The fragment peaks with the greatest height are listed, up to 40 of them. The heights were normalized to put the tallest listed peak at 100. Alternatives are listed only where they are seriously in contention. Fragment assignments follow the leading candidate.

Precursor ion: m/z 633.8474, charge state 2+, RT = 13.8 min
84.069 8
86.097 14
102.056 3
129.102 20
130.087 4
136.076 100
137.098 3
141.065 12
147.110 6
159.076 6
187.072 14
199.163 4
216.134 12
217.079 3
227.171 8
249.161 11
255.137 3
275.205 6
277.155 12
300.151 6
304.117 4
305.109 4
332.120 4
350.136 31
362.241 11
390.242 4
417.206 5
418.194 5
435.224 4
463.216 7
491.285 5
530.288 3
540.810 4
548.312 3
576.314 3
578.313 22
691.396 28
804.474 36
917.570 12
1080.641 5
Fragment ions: {"imm L/I": 86.097, "imm E": 102.056, "y1-H2O": 129.102, "y1-NH3": 130.087, "imm Y": 136.076, "y1": 147.110, "a2": 159.076, "b2": 187.072, "internal SK": 216.134, "internal SE": 217.079, "internal LL": 227.171, "internal YL-CO": 249.161, "y2": 275.205, "internal YL": 277.155, "internal SES": 304.117, "b3-H2O": 332.120, "b3": 350.136, "y3": 362.241, "internal YLL": 390.242, "a4": 435.224, "b4": 463.216, "y4": 491.285, "y9(2+)": 540.810, "a5": 548.312, "b5": 576.314, "y5": 578.313, "y6": 691.396, "y7": 804.474, "y8": 917.570, "y9": 1080.641}
Best candidate: GEYLLLSESKK
Probability correct: 0.99
Mods: none
Molecular formula: C57H95N13O19
Calculated monoisotopic mass: 1265.6867 Da
Precursor mass error: -5.1 ppm
Backbone bonds with an ion: 9 of 10
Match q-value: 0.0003
From protein: L-2-hydroxyglutarate dehydrogenase, mitochondrial (410999, A0A7M7GZX1)
Residues: 274-284
Neutral mass: 1265.680 Da
Order taken from the database: G1-E2

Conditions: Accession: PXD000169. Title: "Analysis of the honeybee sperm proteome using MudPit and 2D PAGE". The sample was obtained from Apis mellifera. Sample details: material: sperm; time: adult male, 2-3 weeks after emergence; method: MudPIT, strong cation exchange then C18, Agilent QTOF. The protease here was trypsin.